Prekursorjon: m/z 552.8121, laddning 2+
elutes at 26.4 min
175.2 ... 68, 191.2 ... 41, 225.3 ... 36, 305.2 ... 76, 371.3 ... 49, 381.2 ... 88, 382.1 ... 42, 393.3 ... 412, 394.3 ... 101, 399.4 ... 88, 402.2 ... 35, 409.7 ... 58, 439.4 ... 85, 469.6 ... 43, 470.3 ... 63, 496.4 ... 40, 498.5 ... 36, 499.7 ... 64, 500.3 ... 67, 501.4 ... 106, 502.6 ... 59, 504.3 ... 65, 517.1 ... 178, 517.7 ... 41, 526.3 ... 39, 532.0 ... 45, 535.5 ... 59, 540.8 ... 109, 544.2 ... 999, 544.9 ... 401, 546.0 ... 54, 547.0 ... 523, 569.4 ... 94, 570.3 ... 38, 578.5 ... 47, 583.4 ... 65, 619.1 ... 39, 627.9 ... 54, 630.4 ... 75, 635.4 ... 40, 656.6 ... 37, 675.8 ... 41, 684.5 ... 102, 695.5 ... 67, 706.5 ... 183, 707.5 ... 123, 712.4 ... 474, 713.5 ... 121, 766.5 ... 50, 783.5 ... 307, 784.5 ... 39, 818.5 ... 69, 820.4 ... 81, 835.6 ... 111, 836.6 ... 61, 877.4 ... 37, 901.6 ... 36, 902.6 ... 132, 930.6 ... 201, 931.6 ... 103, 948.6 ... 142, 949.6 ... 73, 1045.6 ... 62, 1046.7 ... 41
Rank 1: RLEAIEAFR
Confidence: firm, 99%
Modifications: none; Calculated mass: 1103.6087 Da; Mass error: +0.8 ppm; Precursor neutral mass: 1103.610 Da
Assigned peaks: y1 175.2, y3 393.3, y5 635.4, y6 706.5, y7 835.6, y8 948.6, b3 399.4, b4 470.3, b5 583.4, b6 712.4, b7 783.5, b8 930.6, y2-NH3 305.2, y4-H2O 504.3, y7-NH3 818.5, b3-H2O 381.2, b6-NH3 695.5, b7-NH3 766.5, a3 371.3, a6 684.5, a8 902.6, parent-H2O 2+ 544.2, y3 iso1 394.3, b6 iso1 713.5, b7 iso1 784.5, y7 iso1 836.6, y8 iso1 949.6

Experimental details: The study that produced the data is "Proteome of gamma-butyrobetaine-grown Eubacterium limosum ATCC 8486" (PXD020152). Sample species: Eubacterium limosum. Sample conditions: strain: ATCC 8486; genome: CP019962.1; material: cells; treatment: gamma-butyrobetaine as growth substrate; dose: 50 mM; medium: defined anaerobic low salt medium. Digestion enzyme: trypsin. The mass spectrometer used for acquisition was Orbitrap Fusion. Expect fragment mass errors of up to 0.5 m/z.